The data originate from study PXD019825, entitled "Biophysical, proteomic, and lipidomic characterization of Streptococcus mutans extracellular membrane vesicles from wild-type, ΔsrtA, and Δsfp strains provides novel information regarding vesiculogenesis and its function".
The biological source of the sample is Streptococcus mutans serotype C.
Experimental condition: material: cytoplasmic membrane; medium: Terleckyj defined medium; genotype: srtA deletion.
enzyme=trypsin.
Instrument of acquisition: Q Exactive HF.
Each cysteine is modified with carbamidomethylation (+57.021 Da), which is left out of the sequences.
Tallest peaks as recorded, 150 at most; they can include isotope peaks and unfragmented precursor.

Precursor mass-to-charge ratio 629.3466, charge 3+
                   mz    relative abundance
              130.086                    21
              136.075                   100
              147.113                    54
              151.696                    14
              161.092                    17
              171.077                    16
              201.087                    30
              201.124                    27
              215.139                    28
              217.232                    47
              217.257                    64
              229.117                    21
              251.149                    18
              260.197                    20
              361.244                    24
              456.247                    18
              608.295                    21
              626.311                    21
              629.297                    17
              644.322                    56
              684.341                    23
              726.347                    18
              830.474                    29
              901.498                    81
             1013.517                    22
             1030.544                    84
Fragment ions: y1+ = 147.11; y2+ = 260.20; y3+ = 361.24; y7+ = 830.47; y8+ = 901.50; y9+ = 1030.54; b7+ = 644.32; y1-NH3+ = 130.09; y9-NH3+ = 1013.52; b2-H2O+ = 171.08; b7-H2O+ = 626.31; a2+ = 161.09; internal AE = 201.09; internal VE-CO = 201.12; internal LT = 215.14; internal VE = 229.12
Putative peptide: TSVGVAEIVEANNQLTLK
ID confidence: 90%
Runners-up: none close
Calculated mass: 1885.0157 Da; Bonds covered: 7 of 17; Measured neutral mass: 1885.018 Da; Order not fixed by the main ion series: T1-E7, I8-V9, N12-L15